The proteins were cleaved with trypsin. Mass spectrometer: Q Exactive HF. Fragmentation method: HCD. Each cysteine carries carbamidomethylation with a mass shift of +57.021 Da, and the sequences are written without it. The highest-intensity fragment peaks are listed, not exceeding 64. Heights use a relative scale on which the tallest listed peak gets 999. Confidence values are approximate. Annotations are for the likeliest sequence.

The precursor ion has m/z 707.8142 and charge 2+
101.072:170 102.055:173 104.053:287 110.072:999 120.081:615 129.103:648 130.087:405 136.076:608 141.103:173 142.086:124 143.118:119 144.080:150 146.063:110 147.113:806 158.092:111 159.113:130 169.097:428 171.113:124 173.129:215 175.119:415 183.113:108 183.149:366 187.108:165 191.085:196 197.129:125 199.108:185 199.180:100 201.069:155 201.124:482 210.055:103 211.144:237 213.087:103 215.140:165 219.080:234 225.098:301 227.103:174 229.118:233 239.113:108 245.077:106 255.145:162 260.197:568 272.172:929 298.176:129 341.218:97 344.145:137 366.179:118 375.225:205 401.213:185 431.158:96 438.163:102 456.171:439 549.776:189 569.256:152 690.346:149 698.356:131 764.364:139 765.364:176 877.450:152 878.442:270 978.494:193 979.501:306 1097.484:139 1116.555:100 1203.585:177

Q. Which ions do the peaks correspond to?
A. {"y1 +K": 147.113, "y2 +I": 260.197, "y3 +D": 375.225, "y5 +WE": 690.346, "y8 +DEY": 1097.484, "b2 +MS": 219.080, "y1-H2O": 129.103, "y1-NH3": 130.087, "b2-H2O": 201.069, "a2": 191.085, "int(VDE)": 344.145, "int(WED)": 431.158, "Imm-E": 102.055, "Imm-M": 104.053, "Imm-Y": 136.076}

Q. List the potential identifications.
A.
* MSVDEYWEDIK (confidence 99%)